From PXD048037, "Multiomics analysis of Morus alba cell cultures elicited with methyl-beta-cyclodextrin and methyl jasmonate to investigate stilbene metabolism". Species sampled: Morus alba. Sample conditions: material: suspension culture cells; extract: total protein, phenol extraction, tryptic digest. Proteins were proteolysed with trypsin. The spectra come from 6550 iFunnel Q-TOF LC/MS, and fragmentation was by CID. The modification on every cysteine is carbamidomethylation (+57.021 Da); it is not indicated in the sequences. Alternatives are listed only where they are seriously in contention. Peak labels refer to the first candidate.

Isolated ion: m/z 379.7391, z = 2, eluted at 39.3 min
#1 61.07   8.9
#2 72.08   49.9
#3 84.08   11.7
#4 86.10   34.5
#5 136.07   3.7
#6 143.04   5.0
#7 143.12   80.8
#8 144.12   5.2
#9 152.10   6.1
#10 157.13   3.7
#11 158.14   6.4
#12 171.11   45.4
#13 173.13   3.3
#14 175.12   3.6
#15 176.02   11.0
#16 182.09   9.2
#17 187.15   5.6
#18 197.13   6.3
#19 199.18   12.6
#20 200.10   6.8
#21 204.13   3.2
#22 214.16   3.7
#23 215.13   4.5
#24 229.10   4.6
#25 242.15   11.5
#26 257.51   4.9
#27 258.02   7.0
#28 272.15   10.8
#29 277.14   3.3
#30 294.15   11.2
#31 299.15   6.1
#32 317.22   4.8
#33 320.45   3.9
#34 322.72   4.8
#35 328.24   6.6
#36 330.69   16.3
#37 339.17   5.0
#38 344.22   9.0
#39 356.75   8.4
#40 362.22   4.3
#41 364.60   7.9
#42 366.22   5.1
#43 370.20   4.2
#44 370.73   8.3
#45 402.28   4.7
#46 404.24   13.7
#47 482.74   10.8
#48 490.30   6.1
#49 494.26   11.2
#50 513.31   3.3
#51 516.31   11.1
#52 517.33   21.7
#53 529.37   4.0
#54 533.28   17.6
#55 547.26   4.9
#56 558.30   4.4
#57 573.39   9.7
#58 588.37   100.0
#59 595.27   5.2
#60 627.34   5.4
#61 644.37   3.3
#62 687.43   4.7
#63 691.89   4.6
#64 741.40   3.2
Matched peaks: y2 204.13 | y3 317.22 | y4 404.24 | y5 517.33 | y6 588.37 | y7 687.43 | y7^2 344.22 | b2 171.11 | b3 242.15 | a2 143.12 | a3 214.16 | precursor-H2O^2 370.73 | imm V 72.08 | imm K-NH3 84.08 | imm L/I 86.10
Suggested sequence: AVALSLGK (0.90)
Modified residues: none
Calculated mass: 757.4698 Da
Bonds covered: 6 of 7
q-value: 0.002
Protein match: 3-oxoacyl-[acyl-carrier-protein] reductase (L484_006732, W9RTD1)
Precursor neutral mass: 757.464 Da
Order not fixed by the main ion series: G7-K8